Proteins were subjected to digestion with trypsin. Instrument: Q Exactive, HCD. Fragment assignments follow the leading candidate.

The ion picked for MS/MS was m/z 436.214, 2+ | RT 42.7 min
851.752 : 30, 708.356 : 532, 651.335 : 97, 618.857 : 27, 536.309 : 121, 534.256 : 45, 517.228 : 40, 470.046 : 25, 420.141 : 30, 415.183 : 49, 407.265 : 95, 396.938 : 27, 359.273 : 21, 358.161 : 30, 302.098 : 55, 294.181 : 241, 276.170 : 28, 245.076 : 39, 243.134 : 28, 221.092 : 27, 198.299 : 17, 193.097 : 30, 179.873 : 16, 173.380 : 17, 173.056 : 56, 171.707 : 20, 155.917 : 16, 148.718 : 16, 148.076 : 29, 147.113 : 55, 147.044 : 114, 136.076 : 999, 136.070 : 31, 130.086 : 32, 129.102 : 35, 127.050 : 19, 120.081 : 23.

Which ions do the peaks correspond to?
147.113 y_1 | 294.181 y_2 | 407.265 y_3 | 536.309 y_4 | 651.335 y_5 | 708.356 y_6 | 221.092 b_2 | 129.102 y_1-H2O | 130.086 y_1-NH3 | 276.170 y_2-H2O | 193.097 a_2 | 173.056 int(GD) | 243.134 int(EL) | 245.076 int(DE) | 302.098 int(GDE) | 358.161 int(DEL) | 415.183 int(GDEL) | 120.081 F immonium | 136.076 Y immonium

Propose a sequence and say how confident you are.
YGDELFK
Estimated probability: 99%

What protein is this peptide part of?
Histidine kinase (THSYN_07935, A0A2K8U5M2), residues 96 to 102.